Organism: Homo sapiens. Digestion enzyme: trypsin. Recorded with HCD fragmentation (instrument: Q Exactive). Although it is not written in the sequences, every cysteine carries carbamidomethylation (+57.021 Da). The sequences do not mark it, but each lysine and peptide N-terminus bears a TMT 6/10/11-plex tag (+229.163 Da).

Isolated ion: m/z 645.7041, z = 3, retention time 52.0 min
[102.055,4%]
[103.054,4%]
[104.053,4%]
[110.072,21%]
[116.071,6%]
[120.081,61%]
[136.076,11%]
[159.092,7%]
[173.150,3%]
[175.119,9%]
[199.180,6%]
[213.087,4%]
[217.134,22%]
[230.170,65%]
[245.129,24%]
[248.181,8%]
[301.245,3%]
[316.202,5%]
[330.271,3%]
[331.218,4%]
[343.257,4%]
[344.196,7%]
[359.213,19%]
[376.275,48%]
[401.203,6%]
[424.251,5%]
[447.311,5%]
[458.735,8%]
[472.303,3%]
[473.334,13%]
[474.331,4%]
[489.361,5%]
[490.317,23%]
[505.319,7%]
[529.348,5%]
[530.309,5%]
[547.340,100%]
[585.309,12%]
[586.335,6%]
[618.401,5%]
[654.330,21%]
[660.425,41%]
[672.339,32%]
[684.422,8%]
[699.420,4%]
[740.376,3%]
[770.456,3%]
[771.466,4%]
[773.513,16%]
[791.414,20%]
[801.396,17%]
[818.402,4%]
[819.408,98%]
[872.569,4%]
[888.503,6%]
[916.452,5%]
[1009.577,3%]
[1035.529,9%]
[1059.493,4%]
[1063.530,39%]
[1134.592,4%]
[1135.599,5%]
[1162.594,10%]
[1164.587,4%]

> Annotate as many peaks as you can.
y1 at 376.275, y2 at 490.317, y3 at 547.340, y4 at 660.425, y5 at 773.513, y6 at 872.569, b1 at 359.213, b3 at 585.309, b4 at 672.339, b5 at 819.408, b6 at 916.452, b7 at 1063.530, b8 at 1162.594, y3-NH3 at 530.309, b4-H2O at 654.330, b5-H2O at 801.396, a1 at 331.218, a5 at 791.414, a7 at 1035.529, internal-FP-CO at 217.134, internal-FP at 245.129, internal-PFV at 344.196, imm E at 102.055, imm F at 120.081, intact tag at 230.170

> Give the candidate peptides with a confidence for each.
* EPESFPFVILGNK - 0.99

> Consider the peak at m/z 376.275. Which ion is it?
What appears at m/z 376.275 is y1, namely the last residue (K), charge 1+.

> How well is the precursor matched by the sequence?
A theoretical m/z of 645.7046 puts the error at -0.7 ppm.

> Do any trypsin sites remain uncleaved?
Zero missed sites.

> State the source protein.
Ras-related protein Rab-9A (RAB9A, P51151), residues 113 to 125.